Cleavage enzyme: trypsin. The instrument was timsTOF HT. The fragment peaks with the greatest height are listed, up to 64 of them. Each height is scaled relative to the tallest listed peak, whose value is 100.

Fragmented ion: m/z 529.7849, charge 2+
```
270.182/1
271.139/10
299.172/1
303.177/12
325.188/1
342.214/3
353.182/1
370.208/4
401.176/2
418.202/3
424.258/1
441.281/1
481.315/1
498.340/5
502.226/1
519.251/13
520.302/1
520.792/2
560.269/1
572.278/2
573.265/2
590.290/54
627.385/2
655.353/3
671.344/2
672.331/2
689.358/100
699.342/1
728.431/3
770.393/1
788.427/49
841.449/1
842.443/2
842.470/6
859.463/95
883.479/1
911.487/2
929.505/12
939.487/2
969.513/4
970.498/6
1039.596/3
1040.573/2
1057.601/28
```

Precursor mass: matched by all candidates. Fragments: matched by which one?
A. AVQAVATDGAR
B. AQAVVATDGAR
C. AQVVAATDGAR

AQAVVATDGAR, option B. Match counts for b and y ions: 7 for A, 9 for B and 6 for C.

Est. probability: 0.99
Labelled peaks:
- int(AVV), 270.182
- b3+, 271.139
- int(QAV), 299.172
- y3+, 303.177
- a4+, 342.214
- b4-NH3+, 353.182
- b4+, 370.208
- y4-NH3+, 401.176
- y4+, 418.202
- y5-NH3+, 502.226
- y5+, 519.251
- y6-H2O+, 572.278
- y6-NH3+, 573.265
- y6+, 590.290
- y7-H2O+, 671.344
- y7-NH3+, 672.331
- y7+, 689.358
- y8+, 788.427
- y9-H2O+, 841.449
- y9-NH3+, 842.443
- y9+, 859.463
- y10-H2O+, 969.513
- y10-NH3+, 970.498